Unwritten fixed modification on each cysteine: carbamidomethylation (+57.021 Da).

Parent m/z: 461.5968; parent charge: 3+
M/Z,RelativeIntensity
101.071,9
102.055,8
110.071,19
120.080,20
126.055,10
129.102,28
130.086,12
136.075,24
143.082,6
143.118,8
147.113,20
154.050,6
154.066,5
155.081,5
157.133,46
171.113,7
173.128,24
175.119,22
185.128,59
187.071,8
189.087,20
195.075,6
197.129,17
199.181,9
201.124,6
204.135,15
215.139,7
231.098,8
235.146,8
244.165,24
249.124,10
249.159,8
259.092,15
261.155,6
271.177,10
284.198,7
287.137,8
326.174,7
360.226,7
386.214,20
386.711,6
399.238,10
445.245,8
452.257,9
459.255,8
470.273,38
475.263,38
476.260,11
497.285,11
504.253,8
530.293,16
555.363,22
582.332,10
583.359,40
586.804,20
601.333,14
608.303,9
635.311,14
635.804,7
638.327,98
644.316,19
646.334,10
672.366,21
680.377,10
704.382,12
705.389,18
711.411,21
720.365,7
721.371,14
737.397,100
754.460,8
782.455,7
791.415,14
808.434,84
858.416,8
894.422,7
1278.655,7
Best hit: RLEALQAAASQPK
Certainty: almost certain
Runners-up: nothing close
Mods: none
Chemical formula: C59H103N19O19
Monoisotopic mass: 1381.7678 Da
Bonds covered: 9 of 12
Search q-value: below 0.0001
Protein match: Uncharacterized protein (TGME49_270010, A0A125YTL4)
Protein's organism: Toxoplasma gondii
Precursor neutral mass: 1381.769 Da
Order taken from the database: R1-E3, S10-Q11
Annotation:
101.071  imm Q
102.055  imm E
129.102  y1-H2O
130.086  y1-NH3
147.113  y1
244.165  y2
399.238  b3
452.257  b4-H2O
459.255  y4
470.273  b4
530.293  y5
555.363  a5
583.359  b5
601.333  y6
672.366  y7
711.411  b6
754.460  a7
782.455  b7

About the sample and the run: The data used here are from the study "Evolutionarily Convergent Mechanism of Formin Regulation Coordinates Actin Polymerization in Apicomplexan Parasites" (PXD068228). The sample comes from Toxoplasma gondii ME49. Recorded for this sample: strain: ME49; extract: in-gel tryptic digest. Protease used: trypsin. Data were collected on Orbitrap Eclipse.